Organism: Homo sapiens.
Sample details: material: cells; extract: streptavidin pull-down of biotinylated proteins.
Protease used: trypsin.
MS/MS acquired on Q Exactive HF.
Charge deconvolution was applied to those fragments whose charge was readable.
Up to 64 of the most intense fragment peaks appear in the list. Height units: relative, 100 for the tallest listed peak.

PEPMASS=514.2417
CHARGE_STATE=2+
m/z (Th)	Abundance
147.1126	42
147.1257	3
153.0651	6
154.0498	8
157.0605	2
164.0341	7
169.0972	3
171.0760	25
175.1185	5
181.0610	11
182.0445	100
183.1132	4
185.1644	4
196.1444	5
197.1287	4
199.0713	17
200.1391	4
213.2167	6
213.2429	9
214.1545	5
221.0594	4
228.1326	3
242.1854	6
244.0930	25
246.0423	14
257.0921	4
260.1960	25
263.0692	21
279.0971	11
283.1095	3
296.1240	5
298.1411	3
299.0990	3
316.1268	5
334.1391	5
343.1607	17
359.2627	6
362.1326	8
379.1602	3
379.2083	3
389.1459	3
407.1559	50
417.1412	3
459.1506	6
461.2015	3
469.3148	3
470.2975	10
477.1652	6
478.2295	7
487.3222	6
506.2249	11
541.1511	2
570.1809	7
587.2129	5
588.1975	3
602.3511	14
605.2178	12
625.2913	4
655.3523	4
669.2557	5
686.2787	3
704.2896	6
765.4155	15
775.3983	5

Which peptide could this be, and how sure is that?
#1 DM[+15.9949]YDQVLK - 99%

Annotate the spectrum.
147.1126 is y1+, 199.0713 is b2-CH4SO+, 242.1854 is y2-H2O+, 260.1960 is y2+, 263.0692 is b2+, 343.1607 is int(DQV), 359.2627 is y3+, 362.1326 is b3-CH4SO+, 407.1559 is int(YDQ), 469.3148 is y4-H2O+, 470.2975 is y4-NH3+, 487.3222 is y4+, 506.2249 is int(YDQV), 541.1511 is b4+, 602.3511 is y5+, 605.2178 is b5-CH4SO+, 704.2896 is b6-CH4SO+, 765.4155 is y6+